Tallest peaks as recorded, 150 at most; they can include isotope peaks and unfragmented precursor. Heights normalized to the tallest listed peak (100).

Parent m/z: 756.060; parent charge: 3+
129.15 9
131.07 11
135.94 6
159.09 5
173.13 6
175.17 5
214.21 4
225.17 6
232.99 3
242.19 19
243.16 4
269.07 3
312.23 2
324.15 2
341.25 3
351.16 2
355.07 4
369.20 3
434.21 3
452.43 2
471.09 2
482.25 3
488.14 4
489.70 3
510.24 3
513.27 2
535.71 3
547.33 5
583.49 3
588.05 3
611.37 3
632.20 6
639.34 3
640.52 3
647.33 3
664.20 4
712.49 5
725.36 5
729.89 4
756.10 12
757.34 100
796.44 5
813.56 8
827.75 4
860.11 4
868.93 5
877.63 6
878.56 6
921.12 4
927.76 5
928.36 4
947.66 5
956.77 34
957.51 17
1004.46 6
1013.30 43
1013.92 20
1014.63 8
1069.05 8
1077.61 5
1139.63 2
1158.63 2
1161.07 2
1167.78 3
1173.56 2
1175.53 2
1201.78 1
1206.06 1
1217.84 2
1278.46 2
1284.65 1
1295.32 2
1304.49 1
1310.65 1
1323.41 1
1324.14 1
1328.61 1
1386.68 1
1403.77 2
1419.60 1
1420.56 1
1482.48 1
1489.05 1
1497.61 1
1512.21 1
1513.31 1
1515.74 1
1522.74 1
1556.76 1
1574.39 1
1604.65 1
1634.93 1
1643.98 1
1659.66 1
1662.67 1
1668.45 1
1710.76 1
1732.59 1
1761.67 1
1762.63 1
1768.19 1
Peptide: LQIGTQAVERAPSYIEMFGR
Assignment confidence: 99%
Formula: C100H160N28O30S | Share of listed intensity explained: 31% | Bonds covered: 11 of 19 | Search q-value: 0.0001 | Order taken from the database: L1-Q2, V8-E9, R10-A11, P12-I15, M17-G19
Assigned peaks:
1013.30 y18^2
956.77 y17^2
242.19 b2
813.56 y14^2
135.94 Y immonium
877.63 y15^2
225.17 b2-NH3
712.49 b7
927.76 y16^2
175.17 y1
947.66 y17-H2O^2
664.20 y11^2
355.07 b3
510.24 y4
639.34 y5
1167.78 b11
513.27 b5

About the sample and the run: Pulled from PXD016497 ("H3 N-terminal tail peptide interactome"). The biological source of the sample is Xenopus laevis. The enzyme used for digestion was trypsin. Mass spectrometer Orbitrap Fusion, fragmentation HCD. Expect fragment mass errors of up to 0.5 m/z.